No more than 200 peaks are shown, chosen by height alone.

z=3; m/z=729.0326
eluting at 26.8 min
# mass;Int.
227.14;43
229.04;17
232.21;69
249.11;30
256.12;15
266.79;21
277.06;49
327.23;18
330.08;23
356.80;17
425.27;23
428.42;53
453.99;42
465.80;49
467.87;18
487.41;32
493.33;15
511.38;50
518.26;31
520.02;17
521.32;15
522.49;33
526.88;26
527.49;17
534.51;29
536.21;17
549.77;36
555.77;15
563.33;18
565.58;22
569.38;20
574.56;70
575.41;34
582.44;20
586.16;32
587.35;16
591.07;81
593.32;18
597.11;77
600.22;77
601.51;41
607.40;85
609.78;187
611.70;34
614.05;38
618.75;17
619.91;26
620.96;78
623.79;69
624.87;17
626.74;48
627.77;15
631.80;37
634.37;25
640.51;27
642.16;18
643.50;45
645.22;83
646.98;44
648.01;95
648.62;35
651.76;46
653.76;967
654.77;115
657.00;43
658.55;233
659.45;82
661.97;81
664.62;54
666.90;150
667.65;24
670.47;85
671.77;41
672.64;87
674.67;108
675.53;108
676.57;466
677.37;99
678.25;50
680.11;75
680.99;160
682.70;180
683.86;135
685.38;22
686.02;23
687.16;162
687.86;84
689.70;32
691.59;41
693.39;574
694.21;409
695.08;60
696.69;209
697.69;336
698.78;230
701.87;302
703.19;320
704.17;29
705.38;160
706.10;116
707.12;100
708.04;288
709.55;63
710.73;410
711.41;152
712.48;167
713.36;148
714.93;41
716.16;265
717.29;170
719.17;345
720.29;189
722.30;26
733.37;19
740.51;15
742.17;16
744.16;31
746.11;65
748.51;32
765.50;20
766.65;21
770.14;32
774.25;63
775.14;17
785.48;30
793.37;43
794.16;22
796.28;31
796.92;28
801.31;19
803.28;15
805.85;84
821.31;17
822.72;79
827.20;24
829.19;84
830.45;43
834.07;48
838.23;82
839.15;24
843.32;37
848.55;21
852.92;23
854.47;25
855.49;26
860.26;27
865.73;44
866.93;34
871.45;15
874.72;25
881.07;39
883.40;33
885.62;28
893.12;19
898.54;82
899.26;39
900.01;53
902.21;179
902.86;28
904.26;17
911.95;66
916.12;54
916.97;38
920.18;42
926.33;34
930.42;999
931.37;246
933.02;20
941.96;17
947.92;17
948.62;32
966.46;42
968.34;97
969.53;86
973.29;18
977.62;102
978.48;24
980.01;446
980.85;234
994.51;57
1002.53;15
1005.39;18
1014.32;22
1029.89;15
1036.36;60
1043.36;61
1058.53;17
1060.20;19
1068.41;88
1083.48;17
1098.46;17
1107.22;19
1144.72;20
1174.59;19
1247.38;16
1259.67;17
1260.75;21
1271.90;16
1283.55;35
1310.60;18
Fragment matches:
227.14 → b2
232.21 → y2
607.40 → y5
609.78 → y11²⁺
653.76 → y18³⁺
687.86 → b13-H2O²⁺
793.37 → y7
838.23 → y15²⁺ or b16-NH3²⁺
854.47 → b8
902.21 → y16²⁺
930.42 → y8
931.37 → y8 M+1
977.62 → b18²⁺
980.01 → y18²⁺
Interpretation: LLVGQQQSIAGC[+57.0215]HSVIM[+15.9949]DGR (prob. 0.98)
Modified residues: carbamidomethylation on C12 and oxidation on M17 | Monoisotopic mass: 2184.0780 Da | Cleavages seen: 8 of 19 | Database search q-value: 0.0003 | From protein: Cytidylate kinase (cmk, A0AAC9W4U7) | Species: Eubacterium limosum | Measured neutral mass: 2184.076 Da | Order not shown by the fragments: V3-G4, Q5-S8, A10-C12, S14-V15, I16-D18, G19-R20

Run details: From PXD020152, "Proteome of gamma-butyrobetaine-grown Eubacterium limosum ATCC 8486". The sample under study is from Eubacterium limosum. Recorded for this sample: strain: ATCC 8486; genome: CP019962.1; material: cells; treatment: gamma-butyrobetaine as growth substrate; dose: 50 mM; medium: defined anaerobic low salt medium. The enzyme used for digestion was trypsin. MS instrument: Orbitrap Fusion. Fragment tolerance: 0.5 m/z.